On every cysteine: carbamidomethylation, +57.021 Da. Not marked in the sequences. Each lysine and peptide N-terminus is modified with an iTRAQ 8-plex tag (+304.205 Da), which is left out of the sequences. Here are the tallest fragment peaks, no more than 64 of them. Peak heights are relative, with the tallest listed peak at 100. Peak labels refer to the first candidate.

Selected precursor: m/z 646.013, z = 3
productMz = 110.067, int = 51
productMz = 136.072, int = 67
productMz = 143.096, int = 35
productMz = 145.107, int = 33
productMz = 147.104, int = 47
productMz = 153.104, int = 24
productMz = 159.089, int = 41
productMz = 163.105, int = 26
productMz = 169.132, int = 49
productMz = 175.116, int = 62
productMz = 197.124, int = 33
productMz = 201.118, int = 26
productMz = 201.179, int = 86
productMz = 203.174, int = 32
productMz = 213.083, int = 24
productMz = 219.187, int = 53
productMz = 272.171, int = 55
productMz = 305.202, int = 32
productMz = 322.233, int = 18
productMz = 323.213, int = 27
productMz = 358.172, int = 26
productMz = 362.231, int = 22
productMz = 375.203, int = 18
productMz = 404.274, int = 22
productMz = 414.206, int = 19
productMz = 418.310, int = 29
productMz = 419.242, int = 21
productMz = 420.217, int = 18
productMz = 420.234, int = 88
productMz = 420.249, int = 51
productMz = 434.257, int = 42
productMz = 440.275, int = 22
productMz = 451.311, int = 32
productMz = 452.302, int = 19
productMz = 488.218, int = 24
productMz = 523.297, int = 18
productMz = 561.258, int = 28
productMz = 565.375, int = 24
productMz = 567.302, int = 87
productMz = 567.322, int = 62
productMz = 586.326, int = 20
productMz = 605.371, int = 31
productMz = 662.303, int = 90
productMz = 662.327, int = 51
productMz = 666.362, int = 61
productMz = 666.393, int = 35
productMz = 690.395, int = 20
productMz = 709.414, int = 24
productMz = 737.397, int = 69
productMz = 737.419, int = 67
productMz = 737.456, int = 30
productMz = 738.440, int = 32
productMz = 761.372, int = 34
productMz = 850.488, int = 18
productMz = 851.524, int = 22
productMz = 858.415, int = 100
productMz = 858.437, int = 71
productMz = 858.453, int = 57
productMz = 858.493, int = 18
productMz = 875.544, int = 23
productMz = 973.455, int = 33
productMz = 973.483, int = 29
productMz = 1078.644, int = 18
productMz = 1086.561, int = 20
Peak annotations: y1 +R = 175.116 | y3 +AE = 375.203 | y5 +GE = 561.258 | y6 +T = 662.303 | y7 +V = 761.372 | y8 +P = 858.437 | y9 +D = 973.455 | y10 +L = 1086.561 | b1 +N[Deamidated] = 420.234 | b2 +F = 567.302 | b3 +V = 666.362 | b4 +A = 737.419 | b5 +I = 850.488 | y3-NH3 = 358.172 | a4 = 709.414
Candidate: N[Deamidated]FVAILDPVTGEAER (prob. 99%)
PTMs: deamidation on N1
Theoretical neutral mass: 1935.0256 Da
Bond coverage: 12 of 14
Protein match: La protein (Ahy_B10g104983, A0A444X700)
Position in protein: 402-416
Measured neutral mass: 1935.017 Da
Residues the ladder does not order: G11-E12, A13-E14

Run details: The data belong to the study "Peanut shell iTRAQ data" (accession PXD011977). Species sampled: Arachis hypogaea. Recorded for this sample: run type: fraction series; material: shell; extract: high-pH reversed-phase peptide fraction; itraq channels: mixed treatment conditions. The sample was digested using trypsin. Tandem mass spectra were obtained on TripleTOF 5600.